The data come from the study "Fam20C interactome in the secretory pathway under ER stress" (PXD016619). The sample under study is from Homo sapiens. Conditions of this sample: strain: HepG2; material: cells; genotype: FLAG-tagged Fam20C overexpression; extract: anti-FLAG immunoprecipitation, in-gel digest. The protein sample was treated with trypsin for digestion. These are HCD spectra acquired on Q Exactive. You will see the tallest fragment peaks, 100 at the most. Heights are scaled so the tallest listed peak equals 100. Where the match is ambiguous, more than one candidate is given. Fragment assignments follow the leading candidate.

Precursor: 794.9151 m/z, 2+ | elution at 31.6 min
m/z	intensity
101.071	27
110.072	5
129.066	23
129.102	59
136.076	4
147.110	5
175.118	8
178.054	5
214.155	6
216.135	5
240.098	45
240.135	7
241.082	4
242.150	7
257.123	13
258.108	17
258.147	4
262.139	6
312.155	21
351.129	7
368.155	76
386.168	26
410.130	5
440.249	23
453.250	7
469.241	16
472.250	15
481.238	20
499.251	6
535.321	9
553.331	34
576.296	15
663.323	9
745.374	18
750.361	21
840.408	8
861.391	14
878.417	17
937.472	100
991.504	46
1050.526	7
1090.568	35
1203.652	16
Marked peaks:
ion	m/z
y2	262.139
y6	576.296
y7	663.323
y8	750.361
y9	878.417
y10	991.504
y11	1090.568
y12	1203.652
b2	258.108
b3	386.168
b4	499.251
y9-NH3	861.391
b2-H2O	240.098
b2-NH3	241.082
b3-H2O	368.155
b4-H2O	481.238
int(QI-CO)	214.155
int(SK)	216.135
int(QI)	242.150
int(QQ)	257.123
imm. Q	101.071
Shortlist:
* EQQIVIQSSGGLSKD - 99%
Monoisotopic mass: 1587.8104 Da | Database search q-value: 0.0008 | Neutral mass: 1587.816 Da | Residues whose order the peaks leave open: E1-Q2, G10-S13, K14-D15